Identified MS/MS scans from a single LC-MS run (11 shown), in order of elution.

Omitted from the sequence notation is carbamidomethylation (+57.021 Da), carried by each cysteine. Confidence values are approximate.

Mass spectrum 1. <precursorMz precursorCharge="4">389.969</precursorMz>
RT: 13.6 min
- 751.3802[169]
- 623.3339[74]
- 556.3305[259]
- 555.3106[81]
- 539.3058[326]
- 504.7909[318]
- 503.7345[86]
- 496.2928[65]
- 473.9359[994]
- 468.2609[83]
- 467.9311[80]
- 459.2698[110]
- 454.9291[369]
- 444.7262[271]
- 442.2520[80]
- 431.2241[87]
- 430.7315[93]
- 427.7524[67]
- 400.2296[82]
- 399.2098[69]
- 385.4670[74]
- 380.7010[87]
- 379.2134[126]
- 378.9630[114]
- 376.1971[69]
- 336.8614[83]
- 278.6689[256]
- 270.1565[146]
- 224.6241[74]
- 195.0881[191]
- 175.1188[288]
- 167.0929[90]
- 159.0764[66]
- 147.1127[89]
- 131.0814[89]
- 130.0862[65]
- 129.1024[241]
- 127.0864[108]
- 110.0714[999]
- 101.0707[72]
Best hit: HGPRTPGGQLPGARR
Match confidence: near certain, 99%
Cleavages seen: 9 of 14
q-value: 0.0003
Observed mass: 1555.847 Da
Fragment ions:
- 751.3802[169] <unknown>
- 623.3339[74] <unknown>
- 556.3305[259] <y5>
- 555.3106[81] <y11(2+)>
- 539.3058[326] <y5-NH3>
- 504.7909[318] <y10(2+)>
- 503.7345[86] <unknown>
- 496.2928[65] <unknown>
- 473.9359[994] <y14(3+)>
- 468.2609[83] <unknown>
- 467.9311[80] <unknown>
- 459.2698[110] <unknown>
- 454.9291[369] <y13(3+)>
- 444.7262[271] <b9(2+)>
- 442.2520[80] <y4-NH3>
- 431.2241[87] <unknown>
- 430.7315[93] <unknown>
- 427.7524[67] <y8(2+)>
- 400.2296[82] <unknown>
- 399.2098[69] <unknown>
- 385.4670[74] <p-H2O(4+)>
- 380.7010[87] <b8(2+)>
- 379.2134[126] <unknown>
- 378.9630[114] <unknown>
- 376.1971[69] <unknown>
- 336.8614[83] <y10(3+)>
- 278.6689[256] <y5(2+)>
- 270.1565[146] <y5-NH3(2+)>
- 224.6241[74] <b4(2+)>
- 195.0881[191] <b2>
- 175.1188[288] <y1>
- 167.0929[90] <a2>
- 159.0764[66] <unknown>
- 147.1127[89] <unknown>
- 131.0814[89] <unknown>
- 130.0862[65] <unknown>
- 129.1024[241] <unknown>
- 127.0864[108] <unknown>
- 110.0714[999] <H immonium>
- 101.0707[72] <Q immonium>

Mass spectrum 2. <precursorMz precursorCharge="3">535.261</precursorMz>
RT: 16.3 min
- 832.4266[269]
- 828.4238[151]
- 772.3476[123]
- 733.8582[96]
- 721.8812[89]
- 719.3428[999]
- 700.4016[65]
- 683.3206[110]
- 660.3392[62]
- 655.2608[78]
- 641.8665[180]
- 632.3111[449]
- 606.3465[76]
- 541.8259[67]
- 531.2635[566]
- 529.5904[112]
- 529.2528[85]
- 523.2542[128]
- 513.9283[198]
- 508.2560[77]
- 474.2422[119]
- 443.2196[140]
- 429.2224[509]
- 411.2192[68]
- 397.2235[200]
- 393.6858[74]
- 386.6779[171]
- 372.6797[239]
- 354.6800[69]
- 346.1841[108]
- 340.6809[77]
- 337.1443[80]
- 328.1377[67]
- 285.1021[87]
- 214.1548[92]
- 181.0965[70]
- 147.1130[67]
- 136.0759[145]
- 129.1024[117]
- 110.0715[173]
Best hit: HM(+15.99)MKEVLSTGQGNR
Match confidence: very likely, 95%
Cleavages seen: 9 of 13
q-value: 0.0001
Observed mass: 1602.761 Da
Fragment ions:
- 832.4266[269] <y8>
- 828.4238[151] <unknown>
- 772.3476[123] <b6>
- 733.8582[96] <y13(2+)>
- 721.8812[89] <unknown>
- 719.3428[999] <y7>
- 700.4016[65] <unknown>
- 683.3206[110] <unknown>
- 660.3392[62] <y12(2+)>
- 655.2608[78] <unknown>
- 641.8665[180] <unknown>
- 632.3111[449] <y6>
- 606.3465[76] <unknown>
- 541.8259[67] <unknown>
- 531.2635[566] <y5>
- 529.5904[112] <p-NH3(3+)>
- 529.2528[85] <p-H2O(3+)>
- 523.2542[128] <unknown>
- 513.9283[198] <p-CH4SO(3+)>
- 508.2560[77] <unknown>
- 474.2422[119] <y4>
- 443.2196[140] <b7(2+)>
- 429.2224[509] <unknown>
- 411.2192[68] <unknown>
- 397.2235[200] <unknown>
- 393.6858[74] <unknown>
- 386.6779[171] <b6(2+)>
- 372.6797[239] <unknown>
- 354.6800[69] <unknown>
- 346.1841[108] <y3>
- 340.6809[77] <unknown>
- 337.1443[80] <b5(2+)>
- 328.1377[67] <b5-H2O(2+)>
- 285.1021[87] <b2>
- 214.1548[92] <unknown>
- 181.0965[70] <unknown>
- 147.1130[67] <unknown>
- 136.0759[145] <unknown>
- 129.1024[117] <unknown>
- 110.0715[173] <H immonium>

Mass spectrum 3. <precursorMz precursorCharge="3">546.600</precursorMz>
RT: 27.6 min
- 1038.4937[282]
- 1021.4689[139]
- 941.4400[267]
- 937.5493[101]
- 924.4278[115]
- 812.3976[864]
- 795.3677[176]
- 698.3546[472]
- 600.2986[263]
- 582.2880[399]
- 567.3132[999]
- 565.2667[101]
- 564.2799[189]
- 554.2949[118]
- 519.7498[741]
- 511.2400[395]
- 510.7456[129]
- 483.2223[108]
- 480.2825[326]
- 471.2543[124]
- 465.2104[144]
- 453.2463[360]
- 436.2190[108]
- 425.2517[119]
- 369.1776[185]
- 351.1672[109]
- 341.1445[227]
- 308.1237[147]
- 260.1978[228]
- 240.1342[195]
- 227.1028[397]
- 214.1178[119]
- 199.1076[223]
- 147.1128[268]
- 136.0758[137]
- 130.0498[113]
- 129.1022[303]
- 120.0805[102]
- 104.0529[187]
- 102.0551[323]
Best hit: EKNVEPENMSGYIK
Match confidence: near certain, 99%
Cleavages seen: 9 of 13
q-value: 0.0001
Observed mass: 1636.778 Da
Fragment ions:
- 1038.4937[282] <y9>
- 1021.4689[139] <y9-NH3>
- 941.4400[267] <y8>
- 937.5493[101] <unknown>
- 924.4278[115] <unknown>
- 812.3976[864] <y7>
- 795.3677[176] <y7-NH3>
- 698.3546[472] <y6>
- 600.2986[263] <b5>
- 582.2880[399] <b5-H2O>
- 567.3132[999] <y5>
- 565.2667[101] <unknown>
- 564.2799[189] <unknown>
- 554.2949[118] <unknown>
- 519.7498[741] <y9(2+)>
- 511.2400[395] <y9-NH3(2+)>
- 510.7456[129] <y9-H2O(2+)>
- 483.2223[108] <unknown>
- 480.2825[326] <y4>
- 471.2543[124] <b4>
- 465.2104[144] <unknown>
- 453.2463[360] <b4-H2O>
- 436.2190[108] <unknown>
- 425.2517[119] <unknown>
- 369.1776[185] <unknown>
- 351.1672[109] <unknown>
- 341.1445[227] <int PEN>
- 308.1237[147] <int SGY>
- 260.1978[228] <y2>
- 240.1342[195] <b2-H2O>
- 227.1028[397] <int EP>
- 214.1178[119] <int NV>
- 199.1076[223] <int EP-CO>
- 147.1128[268] <y1>
- 136.0758[137] <Y immonium>
- 130.0498[113] <unknown>
- 129.1022[303] <y1-H2O>
- 120.0805[102] <unknown>
- 104.0529[187] <M immonium>
- 102.0551[323] <a1>

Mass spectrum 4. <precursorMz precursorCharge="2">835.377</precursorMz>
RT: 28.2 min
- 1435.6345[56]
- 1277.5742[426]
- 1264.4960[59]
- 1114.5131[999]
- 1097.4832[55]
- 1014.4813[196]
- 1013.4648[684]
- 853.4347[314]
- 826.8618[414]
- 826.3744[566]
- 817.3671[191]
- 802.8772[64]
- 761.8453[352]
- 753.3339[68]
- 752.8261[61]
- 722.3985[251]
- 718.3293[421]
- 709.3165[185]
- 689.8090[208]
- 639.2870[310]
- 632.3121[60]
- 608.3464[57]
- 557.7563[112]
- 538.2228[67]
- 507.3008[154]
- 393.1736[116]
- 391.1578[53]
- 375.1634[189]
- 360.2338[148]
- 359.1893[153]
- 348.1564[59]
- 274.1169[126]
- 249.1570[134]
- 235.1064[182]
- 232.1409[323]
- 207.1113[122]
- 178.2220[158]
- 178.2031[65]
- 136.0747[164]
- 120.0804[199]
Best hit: FSGTYTCMNTFKGR
Match confidence: near certain, 99%
Cleavages seen: 12 of 13
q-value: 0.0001
Observed mass: 1668.739 Da
Fragment ions:
- 1435.6345[56] <y12>
- 1277.5742[426] <y10>
- 1264.4960[59] <unknown>
- 1114.5131[999] <y9>
- 1097.4832[55] <y9-NH3>
- 1014.4813[196] <y8 iso1>
- 1013.4648[684] <y8>
- 853.4347[314] <y7>
- 826.8618[414] <p-NH3(2+)>
- 826.3744[566] <p-H2O(2+)>
- 817.3671[191] <unknown>
- 802.8772[64] <unknown>
- 761.8453[352] <y13(2+)>
- 753.3339[68] <y13-NH3(2+)>
- 752.8261[61] <y13-H2O(2+)>
- 722.3985[251] <y6>
- 718.3293[421] <y12(2+)>
- 709.3165[185] <y12-H2O(2+)>
- 689.8090[208] <y11(2+)>
- 639.2870[310] <y10(2+)>
- 632.3121[60] <unknown>
- 608.3464[57] <y5>
- 557.7563[112] <y9(2+)>
- 538.2228[67] <b5-H2O>
- 507.3008[154] <y4>
- 393.1736[116] <b4>
- 391.1578[53] <unknown>
- 375.1634[189] <b4-H2O>
- 360.2338[148] <y3>
- 359.1893[153] <unknown>
- 348.1564[59] <unknown>
- 274.1169[126] <b3-H2O>
- 249.1570[134] <unknown>
- 235.1064[182] <b2>
- 232.1409[323] <y2>
- 207.1113[122] <a2>
- 178.2220[158] <unknown>
- 178.2031[65] <unknown>
- 136.0747[164] <Y immonium>
- 120.0804[199] <F immonium>

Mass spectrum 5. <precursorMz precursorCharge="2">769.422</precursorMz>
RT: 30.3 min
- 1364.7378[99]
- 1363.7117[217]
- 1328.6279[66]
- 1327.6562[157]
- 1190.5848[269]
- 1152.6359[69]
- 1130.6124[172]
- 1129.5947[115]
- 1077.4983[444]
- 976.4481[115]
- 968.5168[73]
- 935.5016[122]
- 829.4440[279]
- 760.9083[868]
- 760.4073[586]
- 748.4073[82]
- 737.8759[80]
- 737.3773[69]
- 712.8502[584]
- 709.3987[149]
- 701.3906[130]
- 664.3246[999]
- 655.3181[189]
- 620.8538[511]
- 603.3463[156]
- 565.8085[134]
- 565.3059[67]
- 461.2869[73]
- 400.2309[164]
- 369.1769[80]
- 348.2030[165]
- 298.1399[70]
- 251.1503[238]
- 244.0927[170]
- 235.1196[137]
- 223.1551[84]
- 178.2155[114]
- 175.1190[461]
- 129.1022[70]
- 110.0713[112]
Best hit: APEAALRPEVSLER
Match confidence: very likely, 90%
Cleavages seen: 5 of 13
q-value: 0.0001
Observed mass: 1536.829 Da
Fragment ions:
- 1364.7378[99] <b13 iso1>
- 1363.7117[217] <b13>
- 1328.6279[66] <unknown>
- 1327.6562[157] <unknown>
- 1190.5848[269] <unknown>
- 1152.6359[69] <y10-NH3>
- 1130.6124[172] <unknown>
- 1129.5947[115] <unknown>
- 1077.4983[444] <unknown>
- 976.4481[115] <unknown>
- 968.5168[73] <y8-NH3>
- 935.5016[122] <b9>
- 829.4440[279] <y7>
- 760.9083[868] <p-NH3(2+)>
- 760.4073[586] <unknown>
- 748.4073[82] <unknown>
- 737.8759[80] <unknown>
- 737.3773[69] <unknown>
- 712.8502[584] <unknown>
- 709.3987[149] <b7>
- 701.3906[130] <unknown>
- 664.3246[999] <unknown>
- 655.3181[189] <unknown>
- 620.8538[511] <y11(2+)>
- 603.3463[156] <y5>
- 565.8085[134] <unknown>
- 565.3059[67] <unknown>
- 461.2869[73] <unknown>
- 400.2309[164] <unknown>
- 369.1769[80] <b4>
- 348.2030[165] <unknown>
- 298.1399[70] <b3>
- 251.1503[238] <unknown>
- 244.0927[170] <unknown>
- 235.1196[137] <unknown>
- 223.1551[84] <unknown>
- 178.2155[114] <unknown>
- 175.1190[461] <y1>
- 129.1022[70] <unknown>
- 110.0713[112] <unknown>

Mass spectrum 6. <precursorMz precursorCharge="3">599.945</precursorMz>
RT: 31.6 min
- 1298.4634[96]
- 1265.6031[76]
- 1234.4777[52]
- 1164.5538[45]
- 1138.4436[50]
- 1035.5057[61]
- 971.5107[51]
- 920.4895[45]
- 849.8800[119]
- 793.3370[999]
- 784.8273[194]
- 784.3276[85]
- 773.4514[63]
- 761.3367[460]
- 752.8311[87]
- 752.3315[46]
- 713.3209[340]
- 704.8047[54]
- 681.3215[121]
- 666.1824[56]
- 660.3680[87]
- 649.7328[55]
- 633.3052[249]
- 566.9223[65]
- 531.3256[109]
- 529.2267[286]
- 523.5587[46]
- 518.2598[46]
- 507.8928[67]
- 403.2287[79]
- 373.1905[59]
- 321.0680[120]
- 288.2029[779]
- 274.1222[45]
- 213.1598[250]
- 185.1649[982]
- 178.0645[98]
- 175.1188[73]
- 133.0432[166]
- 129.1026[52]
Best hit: VICCTEDM(+15.99)LEKDLR
Match confidence: near certain, 99%
Cleavages seen: 13 of 13
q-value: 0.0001
Observed mass: 1796.813 Da
Fragment ions:
- 1298.4634[96] <unknown>
- 1265.6031[76] <y10>
- 1234.4777[52] <unknown>
- 1164.5538[45] <y9>
- 1138.4436[50] <unknown>
- 1035.5057[61] <y8>
- 971.5107[51] <y8-CH4SO>
- 920.4895[45] <y7>
- 849.8800[119] <y13(2+)>
- 793.3370[999] <y12(2+)>
- 784.8273[194] <y12-NH3(2+)>
- 784.3276[85] <y12-H2O(2+)>
- 773.4514[63] <y6>
- 761.3367[460] <y12-CH4SO(2+)>
- 752.8311[87] <unknown>
- 752.3315[46] <unknown>
- 713.3209[340] <y11(2+)>
- 704.8047[54] <y11-NH3(2+)>
- 681.3215[121] <y11-CH4SO(2+)>
- 666.1824[56] <unknown>
- 660.3680[87] <y5>
- 649.7328[55] <unknown>
- 633.3052[249] <y10(2+)>
- 566.9223[65] <y13(3+)>
- 531.3256[109] <y4>
- 529.2267[286] <y12(3+)>
- 523.5587[46] <unknown>
- 518.2598[46] <y8(2+)>
- 507.8928[67] <unknown>
- 403.2287[79] <y3>
- 373.1905[59] <b3>
- 321.0680[120] <int CC>
- 288.2029[779] <y2>
- 274.1222[45] <int IC>
- 213.1598[250] <b2>
- 185.1649[982] <a2>
- 178.0645[98] <unknown>
- 175.1188[73] <y1>
- 133.0432[166] <C(cam) immonium>
- 129.1026[52] <unknown>

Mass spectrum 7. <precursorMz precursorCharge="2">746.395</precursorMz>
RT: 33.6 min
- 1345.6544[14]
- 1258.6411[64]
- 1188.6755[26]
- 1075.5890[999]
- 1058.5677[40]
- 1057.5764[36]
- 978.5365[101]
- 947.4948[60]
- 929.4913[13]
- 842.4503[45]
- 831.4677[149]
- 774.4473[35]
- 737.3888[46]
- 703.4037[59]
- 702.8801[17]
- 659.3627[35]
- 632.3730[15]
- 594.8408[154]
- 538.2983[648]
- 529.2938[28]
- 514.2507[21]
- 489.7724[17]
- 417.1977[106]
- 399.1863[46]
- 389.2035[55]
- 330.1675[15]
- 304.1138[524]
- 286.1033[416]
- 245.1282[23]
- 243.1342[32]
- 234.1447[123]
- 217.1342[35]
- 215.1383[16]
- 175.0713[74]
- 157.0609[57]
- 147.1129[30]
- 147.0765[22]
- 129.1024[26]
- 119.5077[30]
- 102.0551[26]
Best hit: SSELPFGAARLESK
Match confidence: near certain, 99%
Cleavages seen: 11 of 13
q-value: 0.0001
Observed mass: 1490.775 Da
Fragment ions:
- 1345.6544[14] <unknown>
- 1258.6411[64] <b12>
- 1188.6755[26] <y11>
- 1075.5890[999] <y10>
- 1058.5677[40] <y10-NH3>
- 1057.5764[36] <y10-H2O>
- 978.5365[101] <y9>
- 947.4948[60] <unknown>
- 929.4913[13] <unknown>
- 842.4503[45] <unknown>
- 831.4677[149] <y8>
- 774.4473[35] <y7>
- 737.3888[46] <p-H2O(2+)>
- 703.4037[59] <y6>
- 702.8801[17] <y13(2+)>
- 659.3627[35] <y12(2+)>
- 632.3730[15] <y5>
- 594.8408[154] <y11(2+)>
- 538.2983[648] <y10(2+)>
- 529.2938[28] <y10-H2O(2+)>
- 514.2507[21] <b5>
- 489.7724[17] <y9(2+)>
- 417.1977[106] <b4>
- 399.1863[46] <b4-H2O>
- 389.2035[55] <a4>
- 330.1675[15] <int SEL>
- 304.1138[524] <b3>
- 286.1033[416] <b3-H2O>
- 245.1282[23] <int PF>
- 243.1342[32] <int EL>
- 234.1447[123] <y2>
- 217.1342[35] <int PF-CO>
- 215.1383[16] <int EL-CO>
- 175.0713[74] <b2>
- 157.0609[57] <b2-H2O>
- 147.1129[30] <y1>
- 147.0765[22] <a2>
- 129.1024[26] <y1-H2O>
- 119.5077[30] <unknown>
- 102.0551[26] <E immonium>

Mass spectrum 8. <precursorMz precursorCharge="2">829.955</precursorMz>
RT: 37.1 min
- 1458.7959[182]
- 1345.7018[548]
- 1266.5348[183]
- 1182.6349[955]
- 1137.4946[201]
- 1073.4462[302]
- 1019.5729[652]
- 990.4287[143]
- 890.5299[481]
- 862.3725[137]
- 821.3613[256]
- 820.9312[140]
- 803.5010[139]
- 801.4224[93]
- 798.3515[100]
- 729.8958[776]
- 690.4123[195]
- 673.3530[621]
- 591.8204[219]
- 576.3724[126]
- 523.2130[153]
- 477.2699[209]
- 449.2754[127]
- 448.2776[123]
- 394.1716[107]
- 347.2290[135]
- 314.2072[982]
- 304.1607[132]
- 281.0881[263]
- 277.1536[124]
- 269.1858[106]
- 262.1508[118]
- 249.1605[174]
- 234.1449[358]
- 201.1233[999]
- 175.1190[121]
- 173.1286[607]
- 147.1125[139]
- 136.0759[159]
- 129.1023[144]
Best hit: SILYYESLNKTLSK
Match confidence: near certain, 99%
Cleavages seen: 12 of 13
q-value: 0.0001
Observed mass: 1657.895 Da
Fragment ions:
- 1458.7959[182] <y12>
- 1345.7018[548] <y11>
- 1266.5348[183] <unknown>
- 1182.6349[955] <y10>
- 1137.4946[201] <unknown>
- 1073.4462[302] <unknown>
- 1019.5729[652] <y9>
- 990.4287[143] <unknown>
- 890.5299[481] <y8>
- 862.3725[137] <unknown>
- 821.3613[256] <unknown>
- 820.9312[140] <unknown>
- 803.5010[139] <y7>
- 801.4224[93] <unknown>
- 798.3515[100] <unknown>
- 729.8958[776] <y12(2+)>
- 690.4123[195] <y6>
- 673.3530[621] <y11(2+)>
- 591.8204[219] <y10(2+)>
- 576.3724[126] <y5>
- 523.2130[153] <unknown>
- 477.2699[209] <b4>
- 449.2754[127] <a4>
- 448.2776[123] <y4>
- 394.1716[107] <unknown>
- 347.2290[135] <y3>
- 314.2072[982] <b3>
- 304.1607[132] <unknown>
- 281.0881[263] <unknown>
- 277.1536[124] <int LY>
- 269.1858[106] <unknown>
- 262.1508[118] <unknown>
- 249.1605[174] <int LY-CO>
- 234.1449[358] <y2>
- 201.1233[999] <b2>
- 175.1190[121] <unknown>
- 173.1286[607] <a2>
- 147.1125[139] <y1>
- 136.0759[159] <Y immonium>
- 129.1023[144] <y1-H2O>

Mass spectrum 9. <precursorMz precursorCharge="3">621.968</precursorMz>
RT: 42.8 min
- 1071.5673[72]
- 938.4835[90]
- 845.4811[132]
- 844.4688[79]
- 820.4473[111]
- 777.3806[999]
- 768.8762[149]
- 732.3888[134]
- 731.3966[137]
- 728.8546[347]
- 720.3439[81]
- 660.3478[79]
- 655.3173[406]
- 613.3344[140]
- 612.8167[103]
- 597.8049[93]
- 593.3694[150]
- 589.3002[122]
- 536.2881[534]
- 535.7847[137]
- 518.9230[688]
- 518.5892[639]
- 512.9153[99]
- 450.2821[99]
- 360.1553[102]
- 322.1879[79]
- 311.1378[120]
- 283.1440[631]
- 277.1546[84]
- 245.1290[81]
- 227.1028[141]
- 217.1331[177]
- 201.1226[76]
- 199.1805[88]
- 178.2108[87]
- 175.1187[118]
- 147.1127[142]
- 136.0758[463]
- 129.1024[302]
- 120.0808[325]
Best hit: YFPFDQQNCTLKFR
Match confidence: near certain, 99%
Cleavages seen: 8 of 13
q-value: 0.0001
Observed mass: 1862.882 Da
Fragment ions:
- 1071.5673[72] <unknown>
- 938.4835[90] <y7>
- 845.4811[132] <unknown>
- 844.4688[79] <unknown>
- 820.4473[111] <unknown>
- 777.3806[999] <y12(2+)>
- 768.8762[149] <y12-NH3(2+)>
- 732.3888[134] <unknown>
- 731.3966[137] <unknown>
- 728.8546[347] <y11(2+)>
- 720.3439[81] <y11-NH3(2+)>
- 660.3478[79] <unknown>
- 655.3173[406] <y10(2+)>
- 613.3344[140] <unknown>
- 612.8167[103] <unknown>
- 597.8049[93] <y9(2+)>
- 593.3694[150] <unknown>
- 589.3002[122] <y9-NH3(2+)>
- 536.2881[534] <unknown>
- 535.7847[137] <unknown>
- 518.9230[688] <y12(3+) iso1>
- 518.5892[639] <y12(3+)>
- 512.9153[99] <unknown>
- 450.2821[99] <y3>
- 360.1553[102] <int PFD>
- 322.1879[79] <y2>
- 311.1378[120] <b2>
- 283.1440[631] <a2>
- 277.1546[84] <unknown>
- 245.1290[81] <int FP>
- 227.1028[141] <unknown>
- 217.1331[177] <y3-NH3(2+)>
- 201.1226[76] <unknown>
- 199.1805[88] <unknown>
- 178.2108[87] <unknown>
- 175.1187[118] <y1>
- 147.1127[142] <unknown>
- 136.0758[463] <Y immonium>
- 129.1024[302] <unknown>
- 120.0808[325] <F immonium>

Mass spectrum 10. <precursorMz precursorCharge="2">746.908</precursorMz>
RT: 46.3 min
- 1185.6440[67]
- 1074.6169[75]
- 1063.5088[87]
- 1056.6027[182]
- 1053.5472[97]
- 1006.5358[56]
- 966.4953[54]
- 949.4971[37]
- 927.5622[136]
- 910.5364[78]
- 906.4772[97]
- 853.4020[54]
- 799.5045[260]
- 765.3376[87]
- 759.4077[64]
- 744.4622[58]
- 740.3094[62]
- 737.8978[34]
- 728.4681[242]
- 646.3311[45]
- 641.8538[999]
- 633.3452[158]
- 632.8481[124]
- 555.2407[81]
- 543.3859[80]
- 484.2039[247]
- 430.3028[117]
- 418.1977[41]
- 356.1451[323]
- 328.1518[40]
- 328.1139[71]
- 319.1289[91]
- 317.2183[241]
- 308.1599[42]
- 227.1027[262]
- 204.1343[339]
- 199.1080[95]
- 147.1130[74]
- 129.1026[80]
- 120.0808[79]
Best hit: (-17.03)-QVPEEQAGQLLLGK
Match confidence: near certain, 99%
Cleavages seen: 11 of 13
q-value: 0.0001
Observed mass: 1491.801 Da
Fragment ions:
- 1185.6440[67] <y11>
- 1074.6169[75] <unknown>
- 1063.5088[87] <b10>
- 1056.6027[182] <y10>
- 1053.5472[97] <unknown>
- 1006.5358[56] <unknown>
- 966.4953[54] <unknown>
- 949.4971[37] <unknown>
- 927.5622[136] <y9>
- 910.5364[78] <y9-NH3>
- 906.4772[97] <unknown>
- 853.4020[54] <unknown>
- 799.5045[260] <y8>
- 765.3376[87] <b7>
- 759.4077[64] <unknown>
- 744.4622[58] <unknown>
- 740.3094[62] <unknown>
- 737.8978[34] <p-H2O(2+)>
- 728.4681[242] <y7>
- 646.3311[45] <unknown>
- 641.8538[999] <y12(2+)>
- 633.3452[158] <y12-NH3(2+)>
- 632.8481[124] <y12-H2O(2+)>
- 555.2407[81] <int PEEQA>
- 543.3859[80] <y5>
- 484.2039[247] <int PEEQ>
- 430.3028[117] <y4>
- 418.1977[41] <unknown>
- 356.1451[323] <int PEE>
- 328.1518[40] <unknown>
- 328.1139[71] <unknown>
- 319.1289[91] <unknown>
- 317.2183[241] <y3>
- 308.1599[42] <b3>
- 227.1027[262] <int PE>
- 204.1343[339] <y2>
- 199.1080[95] <int PE-CO>
- 147.1130[74] <y1>
- 129.1026[80] <y1-H2O>
- 120.0808[79] <unknown>

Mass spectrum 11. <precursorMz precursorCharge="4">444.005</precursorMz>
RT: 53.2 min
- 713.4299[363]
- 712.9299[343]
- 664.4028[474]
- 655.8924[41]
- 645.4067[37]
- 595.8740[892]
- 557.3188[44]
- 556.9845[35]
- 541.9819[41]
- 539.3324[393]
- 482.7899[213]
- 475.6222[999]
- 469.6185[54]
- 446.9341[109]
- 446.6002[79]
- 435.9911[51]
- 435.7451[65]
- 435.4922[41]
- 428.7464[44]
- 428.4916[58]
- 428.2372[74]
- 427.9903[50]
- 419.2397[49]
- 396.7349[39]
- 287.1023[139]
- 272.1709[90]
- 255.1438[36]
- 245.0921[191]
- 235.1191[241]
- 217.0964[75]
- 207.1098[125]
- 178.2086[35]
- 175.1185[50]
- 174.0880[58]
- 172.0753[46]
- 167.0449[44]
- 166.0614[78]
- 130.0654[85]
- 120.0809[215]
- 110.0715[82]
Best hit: NSFPHLLYRLLFPR
Match confidence: near certain, 99%
Cleavages seen: 9 of 13
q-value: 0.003
Observed mass: 1771.991 Da
Fragment ions:
- 713.4299[363] <y11(2+) iso1>
- 712.9299[343] <y11(2+)>
- 664.4028[474] <y10(2+)>
- 655.8924[41] <y10-NH3(2+)>
- 645.4067[37] <y5>
- 595.8740[892] <y9(2+)>
- 557.3188[44] <unknown>
- 556.9845[35] <unknown>
- 541.9819[41] <unknown>
- 539.3324[393] <y8(2+)>
- 482.7899[213] <y7(2+)>
- 475.6222[999] <y11(3+)>
- 469.6185[54] <unknown>
- 446.9341[109] <unknown>
- 446.6002[79] <unknown>
- 435.9911[51] <unknown>
- 435.7451[65] <unknown>
- 435.4922[41] <unknown>
- 428.7464[44] <unknown>
- 428.4916[58] <unknown>
- 428.2372[74] <unknown>
- 427.9903[50] <unknown>
- 419.2397[49] <y3>
- 396.7349[39] <unknown>
- 287.1023[139] <unknown>
- 272.1709[90] <y2>
- 255.1438[36] <y2-NH3>
- 245.0921[191] <unknown>
- 235.1191[241] <int PH>
- 217.0964[75] <unknown>
- 207.1098[125] <unknown>
- 178.2086[35] <unknown>
- 175.1185[50] <y1>
- 174.0880[58] <a2>
- 172.0753[46] <unknown>
- 167.0449[44] <unknown>
- 166.0614[78] <unknown>
- 130.0654[85] <unknown>
- 120.0809[215] <F immonium>
- 110.0715[82] <H immonium>

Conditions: Experimental condition: run type: standard; material: synthetic tryptic peptide pool. Instrument = Orbitrap Fusion ETD; fragmentation = HCD. Origin: chemical peptide synthesis.